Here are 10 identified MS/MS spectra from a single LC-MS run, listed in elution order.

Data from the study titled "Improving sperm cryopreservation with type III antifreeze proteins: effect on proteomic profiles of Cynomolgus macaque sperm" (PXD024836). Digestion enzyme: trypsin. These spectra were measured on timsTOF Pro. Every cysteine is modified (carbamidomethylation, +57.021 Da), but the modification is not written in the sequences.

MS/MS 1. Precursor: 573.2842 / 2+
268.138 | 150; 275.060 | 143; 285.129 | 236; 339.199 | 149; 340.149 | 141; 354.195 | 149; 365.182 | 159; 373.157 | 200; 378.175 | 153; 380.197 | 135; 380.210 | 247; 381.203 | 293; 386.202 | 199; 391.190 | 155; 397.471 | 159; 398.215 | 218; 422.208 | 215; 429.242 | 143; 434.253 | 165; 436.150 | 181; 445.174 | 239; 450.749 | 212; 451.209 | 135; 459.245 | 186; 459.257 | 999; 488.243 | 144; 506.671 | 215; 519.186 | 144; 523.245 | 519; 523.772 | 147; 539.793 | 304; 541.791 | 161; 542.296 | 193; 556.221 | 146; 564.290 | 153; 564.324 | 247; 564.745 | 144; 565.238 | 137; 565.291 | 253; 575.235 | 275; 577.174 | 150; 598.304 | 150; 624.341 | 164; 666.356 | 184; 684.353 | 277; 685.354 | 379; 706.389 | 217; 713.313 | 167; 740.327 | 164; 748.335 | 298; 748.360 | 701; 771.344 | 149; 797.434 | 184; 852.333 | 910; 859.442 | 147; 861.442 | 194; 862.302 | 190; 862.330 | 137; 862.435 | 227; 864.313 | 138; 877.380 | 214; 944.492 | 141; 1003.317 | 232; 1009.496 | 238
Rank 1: HFIPQM(+15.99)TAGK
P(correct): 90%
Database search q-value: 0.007
Precursor neutral mass: 1144.554 Da
Fragment assignments: b2 (285.129) | b3-H2O (380.210) | b3 (398.215) | y5 (523.245) | p-H2O++ (564.290) | y7 (748.360) | y8 (861.442)

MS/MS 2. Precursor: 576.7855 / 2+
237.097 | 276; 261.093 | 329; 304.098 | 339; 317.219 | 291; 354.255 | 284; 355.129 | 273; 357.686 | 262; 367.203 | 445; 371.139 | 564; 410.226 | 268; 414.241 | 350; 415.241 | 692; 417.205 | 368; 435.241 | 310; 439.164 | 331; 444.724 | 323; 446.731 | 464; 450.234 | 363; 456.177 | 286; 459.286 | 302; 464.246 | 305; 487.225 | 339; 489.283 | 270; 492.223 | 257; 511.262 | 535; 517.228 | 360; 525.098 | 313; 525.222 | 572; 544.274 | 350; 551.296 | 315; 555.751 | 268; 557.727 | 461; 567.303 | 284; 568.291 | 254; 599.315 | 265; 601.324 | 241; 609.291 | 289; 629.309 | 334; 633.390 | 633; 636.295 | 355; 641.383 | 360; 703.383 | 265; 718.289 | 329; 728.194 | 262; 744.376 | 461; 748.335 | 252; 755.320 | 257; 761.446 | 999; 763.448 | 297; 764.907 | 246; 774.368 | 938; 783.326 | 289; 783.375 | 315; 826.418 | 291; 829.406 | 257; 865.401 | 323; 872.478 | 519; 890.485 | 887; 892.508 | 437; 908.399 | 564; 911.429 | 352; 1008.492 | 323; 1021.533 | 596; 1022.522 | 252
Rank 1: MMEQKSTAVK
P(correct): 99%
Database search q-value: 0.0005
Precursor neutral mass: 1151.556 Da
Fragment assignments: y3 (317.219) | y9++ (511.262) | y6 (633.390) | b6-NH3 (718.289) | y7 (761.446) | y8-H2O (872.478) | y8 (890.485) | y9 (1021.533)

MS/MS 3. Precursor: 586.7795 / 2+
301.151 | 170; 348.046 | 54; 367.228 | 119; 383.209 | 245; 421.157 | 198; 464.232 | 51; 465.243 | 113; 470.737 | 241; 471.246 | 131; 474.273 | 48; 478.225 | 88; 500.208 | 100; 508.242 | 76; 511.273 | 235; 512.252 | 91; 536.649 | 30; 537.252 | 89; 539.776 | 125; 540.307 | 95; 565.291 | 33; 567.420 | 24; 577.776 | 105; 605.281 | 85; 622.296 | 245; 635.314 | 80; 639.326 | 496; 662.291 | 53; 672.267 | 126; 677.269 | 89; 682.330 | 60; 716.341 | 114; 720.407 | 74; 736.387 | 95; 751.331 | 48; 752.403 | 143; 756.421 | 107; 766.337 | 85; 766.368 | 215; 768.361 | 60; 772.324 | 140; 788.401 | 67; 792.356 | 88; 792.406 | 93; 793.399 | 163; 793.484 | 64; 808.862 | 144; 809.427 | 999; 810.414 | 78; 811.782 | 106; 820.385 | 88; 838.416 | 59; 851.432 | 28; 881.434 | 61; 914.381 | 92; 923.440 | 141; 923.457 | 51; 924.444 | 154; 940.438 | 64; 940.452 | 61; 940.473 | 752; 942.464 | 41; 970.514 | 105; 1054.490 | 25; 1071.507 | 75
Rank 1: TMMGLQQAHR
P(correct): 99%
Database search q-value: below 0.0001
Precursor neutral mass: 1171.544 Da
Fragment assignments: y3 (383.209) | b4 (421.157) | y8++ (470.737) | y4 (511.273) | p-H2O++ (577.776) | y5-NH3 (622.296) | y5 (639.326) | b6 (662.291) | y6 (752.403) | y7-NH3 (792.406) | y7 (809.427) | y8-NH3 (923.457) | y8 (940.473) | y9-NH3 (1054.490) | y9 (1071.507)

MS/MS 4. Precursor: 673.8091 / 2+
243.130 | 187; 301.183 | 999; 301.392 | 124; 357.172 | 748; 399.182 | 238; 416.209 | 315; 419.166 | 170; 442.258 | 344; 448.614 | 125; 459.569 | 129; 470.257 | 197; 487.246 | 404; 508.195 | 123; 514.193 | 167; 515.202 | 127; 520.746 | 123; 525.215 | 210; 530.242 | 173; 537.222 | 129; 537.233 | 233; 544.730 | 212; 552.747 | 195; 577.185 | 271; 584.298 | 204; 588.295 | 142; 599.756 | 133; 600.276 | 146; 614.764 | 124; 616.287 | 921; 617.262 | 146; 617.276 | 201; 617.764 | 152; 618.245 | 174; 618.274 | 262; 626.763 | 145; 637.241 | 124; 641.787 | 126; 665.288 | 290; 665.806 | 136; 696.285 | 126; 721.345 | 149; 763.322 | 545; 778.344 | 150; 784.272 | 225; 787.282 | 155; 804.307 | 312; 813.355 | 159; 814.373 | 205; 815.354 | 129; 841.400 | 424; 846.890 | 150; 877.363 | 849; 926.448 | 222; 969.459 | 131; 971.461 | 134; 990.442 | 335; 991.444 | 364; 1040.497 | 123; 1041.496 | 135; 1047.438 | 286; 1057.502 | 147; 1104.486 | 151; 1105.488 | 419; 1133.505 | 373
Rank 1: IENLNM(+15.99)EADPGK
P(correct): 99%
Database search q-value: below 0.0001
Precursor neutral mass: 1345.604 Da
Fragment assignments: b2 (243.130) | y3 (301.183) | b3 (357.172) | y4-NH3 (399.182) | y4 (416.209) | a4 (442.258) | b4 (470.257) | y5 (487.246) | y10-CH4SO++ (520.746) | y10++ (552.747) | b5 (584.298) | y6 (616.287) | y11++ (617.262) | y11++ isotope (617.764) | y7 (763.322) | y8 (877.363) | y9-CH4SO (926.448) | y9 (990.442) | y9 isotope (991.444) | y10 (1104.486)

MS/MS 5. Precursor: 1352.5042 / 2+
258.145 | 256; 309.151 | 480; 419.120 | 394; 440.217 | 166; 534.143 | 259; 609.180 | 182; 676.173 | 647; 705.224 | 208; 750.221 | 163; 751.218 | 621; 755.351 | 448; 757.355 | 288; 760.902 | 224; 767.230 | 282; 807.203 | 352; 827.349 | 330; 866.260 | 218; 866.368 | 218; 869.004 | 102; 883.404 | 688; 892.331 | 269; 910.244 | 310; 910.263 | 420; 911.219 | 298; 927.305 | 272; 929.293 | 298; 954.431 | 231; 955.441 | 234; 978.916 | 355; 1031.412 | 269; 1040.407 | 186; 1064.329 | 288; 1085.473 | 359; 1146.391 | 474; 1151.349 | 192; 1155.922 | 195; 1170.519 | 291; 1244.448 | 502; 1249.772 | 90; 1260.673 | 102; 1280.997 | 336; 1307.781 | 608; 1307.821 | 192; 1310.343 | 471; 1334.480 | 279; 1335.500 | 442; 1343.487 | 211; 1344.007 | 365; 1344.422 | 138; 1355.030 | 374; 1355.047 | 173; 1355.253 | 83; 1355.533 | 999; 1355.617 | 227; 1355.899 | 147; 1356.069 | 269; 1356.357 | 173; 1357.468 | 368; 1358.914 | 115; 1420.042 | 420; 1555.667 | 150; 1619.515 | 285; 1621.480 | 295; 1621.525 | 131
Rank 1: DTCEEDCPGSTM(+15.99)GYMAQSTQYEK
P(correct): 90%
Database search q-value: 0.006
Precursor neutral mass: 2702.994 Da
Fragment assignments: y2-H2O (258.145) | b6 (750.221) | y6 (755.351) | y7-NH3 (866.368) | y7 (883.404) | b7 (910.263) | y8 (954.431) | y8 isotope (955.441) | b9 (1064.329) | y9 (1085.473) | b10 (1151.349) | y20-NH3++ (1155.922) | y21++ (1244.448) | p-H2O++ (1343.487) | p-NH3++ (1344.007) | b14 (1619.515)

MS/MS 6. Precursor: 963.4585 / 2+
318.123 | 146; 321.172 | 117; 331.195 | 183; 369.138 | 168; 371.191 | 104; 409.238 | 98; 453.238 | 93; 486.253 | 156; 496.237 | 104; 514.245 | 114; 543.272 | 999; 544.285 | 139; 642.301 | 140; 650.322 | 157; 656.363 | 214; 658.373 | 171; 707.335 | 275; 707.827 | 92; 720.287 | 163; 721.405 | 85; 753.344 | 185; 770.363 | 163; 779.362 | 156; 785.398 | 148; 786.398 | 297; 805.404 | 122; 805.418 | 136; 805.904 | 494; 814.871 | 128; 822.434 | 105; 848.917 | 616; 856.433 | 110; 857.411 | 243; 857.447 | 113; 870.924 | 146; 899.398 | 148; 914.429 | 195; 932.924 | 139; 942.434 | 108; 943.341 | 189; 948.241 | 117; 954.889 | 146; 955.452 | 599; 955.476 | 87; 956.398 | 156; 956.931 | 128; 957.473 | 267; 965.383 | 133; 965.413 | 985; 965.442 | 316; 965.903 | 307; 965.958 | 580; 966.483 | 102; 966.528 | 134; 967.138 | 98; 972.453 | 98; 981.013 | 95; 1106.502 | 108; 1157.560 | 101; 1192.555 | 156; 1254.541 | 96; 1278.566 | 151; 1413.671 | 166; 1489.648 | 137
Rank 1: TESPVQQEATAQIPDSPK
P(correct): 90%
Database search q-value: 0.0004
Precursor neutral mass: 1924.902 Da
Fragment assignments: b3 (318.123) | y3 (331.195) | a5 (486.253) | b5-H2O (496.237) | b5 (514.245) | y5 (543.272) | b6 (642.301) | y6 (656.363) | b7-NH3 (753.344) | b7 (770.363) | b8 (899.398)

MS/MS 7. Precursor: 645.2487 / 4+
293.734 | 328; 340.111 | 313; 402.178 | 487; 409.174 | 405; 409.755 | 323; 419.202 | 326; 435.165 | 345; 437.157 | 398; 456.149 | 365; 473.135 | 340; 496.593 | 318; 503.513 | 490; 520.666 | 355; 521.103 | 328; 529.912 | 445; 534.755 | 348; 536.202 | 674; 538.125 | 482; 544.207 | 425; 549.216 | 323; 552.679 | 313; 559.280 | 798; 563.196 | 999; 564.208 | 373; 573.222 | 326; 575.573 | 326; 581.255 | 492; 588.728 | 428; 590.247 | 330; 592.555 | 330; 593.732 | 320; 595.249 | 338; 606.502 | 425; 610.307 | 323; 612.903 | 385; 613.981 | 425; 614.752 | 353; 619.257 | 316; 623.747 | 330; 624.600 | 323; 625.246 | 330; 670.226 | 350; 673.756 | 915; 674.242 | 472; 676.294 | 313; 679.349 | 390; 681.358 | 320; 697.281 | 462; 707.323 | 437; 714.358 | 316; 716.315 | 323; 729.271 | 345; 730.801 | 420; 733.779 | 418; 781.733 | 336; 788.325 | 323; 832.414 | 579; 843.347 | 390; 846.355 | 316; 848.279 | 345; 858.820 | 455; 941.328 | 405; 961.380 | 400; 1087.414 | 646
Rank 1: TYHCPWCNICVEDFDHHCK
P(correct): 90%
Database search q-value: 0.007
Precursor neutral mass: 2576.966 Da
Fragment assignments: b3 (402.178) | y8++ (544.207) | y4 (581.255) | y10++ (673.756) | y6 (843.347) | y13-NH3++ (858.820) | y8 (1087.414)

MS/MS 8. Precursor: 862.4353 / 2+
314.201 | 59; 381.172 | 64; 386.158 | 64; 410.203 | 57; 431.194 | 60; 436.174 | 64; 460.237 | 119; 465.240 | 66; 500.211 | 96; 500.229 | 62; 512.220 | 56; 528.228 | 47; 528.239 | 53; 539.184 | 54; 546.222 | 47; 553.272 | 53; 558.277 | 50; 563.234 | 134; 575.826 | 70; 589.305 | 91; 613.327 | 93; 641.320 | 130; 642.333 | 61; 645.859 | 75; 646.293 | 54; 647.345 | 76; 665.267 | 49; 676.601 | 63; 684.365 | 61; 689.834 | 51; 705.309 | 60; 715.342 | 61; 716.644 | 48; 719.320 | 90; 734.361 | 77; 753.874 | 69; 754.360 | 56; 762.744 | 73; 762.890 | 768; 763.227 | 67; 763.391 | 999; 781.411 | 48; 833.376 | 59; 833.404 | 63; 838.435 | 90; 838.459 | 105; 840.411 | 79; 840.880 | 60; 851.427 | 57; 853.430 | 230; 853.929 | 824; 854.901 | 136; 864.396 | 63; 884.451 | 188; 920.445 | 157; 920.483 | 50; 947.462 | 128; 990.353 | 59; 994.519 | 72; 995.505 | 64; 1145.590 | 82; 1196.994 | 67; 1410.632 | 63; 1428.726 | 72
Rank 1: QAPPADFIPAHVAFDK
P(correct): 90%
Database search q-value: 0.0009
Precursor neutral mass: 1722.856 Da
Fragment assignments: internal PPAD (381.172) | b5 (465.240) | internal PPADF (528.239) | b6-NH3 (563.234) | internal PPADFI (641.320) | y14-H2O++ (753.874) | y14-NH3++ (754.360) | y14++ (762.890) | y14++ isotope (763.391) | b8 (840.411) | p-H2O++ (853.430) | p-NH3++ (853.929) | y8 (884.451) | b9-NH3 (920.445)

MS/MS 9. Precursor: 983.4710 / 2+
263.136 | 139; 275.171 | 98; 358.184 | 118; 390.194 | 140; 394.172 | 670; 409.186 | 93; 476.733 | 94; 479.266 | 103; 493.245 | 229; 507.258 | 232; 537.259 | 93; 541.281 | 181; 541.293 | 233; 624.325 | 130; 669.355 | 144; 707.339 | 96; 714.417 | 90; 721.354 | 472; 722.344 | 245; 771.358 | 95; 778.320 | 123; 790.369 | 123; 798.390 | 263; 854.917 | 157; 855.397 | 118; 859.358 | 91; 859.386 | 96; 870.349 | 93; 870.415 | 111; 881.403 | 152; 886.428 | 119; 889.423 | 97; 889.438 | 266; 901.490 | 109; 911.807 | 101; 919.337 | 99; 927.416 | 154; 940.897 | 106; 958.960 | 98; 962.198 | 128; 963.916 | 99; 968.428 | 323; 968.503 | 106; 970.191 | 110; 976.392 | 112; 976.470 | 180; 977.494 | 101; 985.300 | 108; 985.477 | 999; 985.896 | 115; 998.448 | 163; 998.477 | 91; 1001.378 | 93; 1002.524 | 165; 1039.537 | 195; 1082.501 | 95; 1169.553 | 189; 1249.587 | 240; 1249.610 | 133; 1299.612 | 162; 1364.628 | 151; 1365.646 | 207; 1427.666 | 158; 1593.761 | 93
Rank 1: VQEAIQEGIASATMFDGAK
P(correct): 90%
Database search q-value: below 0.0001
Precursor neutral mass: 1964.927 Da
Fragment assignments: y3 (275.171) | y4 (390.194) | y5 (537.259) | b5 (541.293) | b6 (669.355) | b7 (798.390) | b8 (855.397) | y9 (927.416) | b9 (968.503) | y10 (998.448) | b10 (1039.537)

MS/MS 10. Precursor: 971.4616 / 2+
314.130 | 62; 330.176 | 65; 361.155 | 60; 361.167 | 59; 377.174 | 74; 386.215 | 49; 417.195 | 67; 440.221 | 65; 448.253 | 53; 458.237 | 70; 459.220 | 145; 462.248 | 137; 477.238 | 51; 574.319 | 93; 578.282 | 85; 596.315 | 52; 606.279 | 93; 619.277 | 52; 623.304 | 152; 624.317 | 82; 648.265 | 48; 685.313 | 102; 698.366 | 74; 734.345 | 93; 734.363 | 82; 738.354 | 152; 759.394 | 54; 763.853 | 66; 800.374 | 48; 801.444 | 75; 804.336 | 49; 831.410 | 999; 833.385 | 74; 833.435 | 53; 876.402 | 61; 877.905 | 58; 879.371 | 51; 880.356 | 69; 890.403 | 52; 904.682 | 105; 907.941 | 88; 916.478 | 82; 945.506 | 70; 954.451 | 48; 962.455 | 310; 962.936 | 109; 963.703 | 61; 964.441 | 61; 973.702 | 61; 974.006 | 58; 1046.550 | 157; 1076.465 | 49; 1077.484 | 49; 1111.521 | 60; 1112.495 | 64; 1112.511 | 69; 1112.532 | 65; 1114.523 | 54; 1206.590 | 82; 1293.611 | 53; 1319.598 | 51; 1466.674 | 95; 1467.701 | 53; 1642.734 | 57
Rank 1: QFTVFNCTLPSNASIDK
P(correct): 90%
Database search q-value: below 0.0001
Precursor neutral mass: 1940.909 Da
Fragment assignments: b3 (377.174) | b4-H2O (458.237) | b4-NH3 (459.220) | y4 (462.248) | b5-NH3 (606.279) | b5 (623.304) | y7 (734.363) | y8 (831.410) | b7-H2O (879.371) | b7-NH3 (880.356) | p-H2O++ (962.455) | p-NH3++ (962.936) | b9 (1111.521) | b9 isotope (1112.532) | y12 (1319.598) | y13 (1466.674)